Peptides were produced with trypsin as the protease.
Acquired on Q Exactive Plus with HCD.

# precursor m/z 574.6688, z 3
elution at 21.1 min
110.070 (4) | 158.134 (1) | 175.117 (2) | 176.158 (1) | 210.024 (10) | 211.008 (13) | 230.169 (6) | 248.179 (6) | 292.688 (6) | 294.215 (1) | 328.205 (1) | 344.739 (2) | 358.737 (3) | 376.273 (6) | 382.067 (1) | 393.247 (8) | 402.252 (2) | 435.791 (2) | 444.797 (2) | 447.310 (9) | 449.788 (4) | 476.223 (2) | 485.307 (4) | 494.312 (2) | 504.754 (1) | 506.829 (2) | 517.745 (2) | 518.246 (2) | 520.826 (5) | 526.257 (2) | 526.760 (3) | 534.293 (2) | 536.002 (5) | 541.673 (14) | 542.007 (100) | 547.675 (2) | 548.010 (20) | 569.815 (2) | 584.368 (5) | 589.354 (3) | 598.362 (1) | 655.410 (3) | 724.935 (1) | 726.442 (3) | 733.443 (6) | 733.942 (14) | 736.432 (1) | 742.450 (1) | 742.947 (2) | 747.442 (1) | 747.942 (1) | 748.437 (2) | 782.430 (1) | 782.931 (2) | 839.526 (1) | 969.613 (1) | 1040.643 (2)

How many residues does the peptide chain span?
9 residues in total.

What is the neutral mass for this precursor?
Using (m/z − 1.00728) × 3, the mass is 1720.985 Da.

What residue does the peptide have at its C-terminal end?
K (lysine).

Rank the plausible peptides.
[+229.1629]-K[+229.1629]ES[+79.9663]IAAHAK[+229.1629], probability 0.99

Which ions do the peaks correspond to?
imm(H) = 110.070, tag ion = 230.169, y3++ = 292.688, b1++ = 294.215, y4++ = 328.205, b2++ = 358.737, y1 = 376.273, b3-H3PO4++ = 393.247, y2 = 447.310, b4-H3PO4++ = 449.788, b5-H3PO4++ = 485.307, b6-H3PO4++ = 520.826, b5++ = 534.293, precursor-H3PO4+++ = 542.007, b6++ = 569.815, y3 = 584.368, b7-H3PO4++ = 589.354, y4 = 655.410, y5 = 726.442, y6 = 839.526, b5-H3PO4 = 969.613, b6-H3PO4 = 1040.643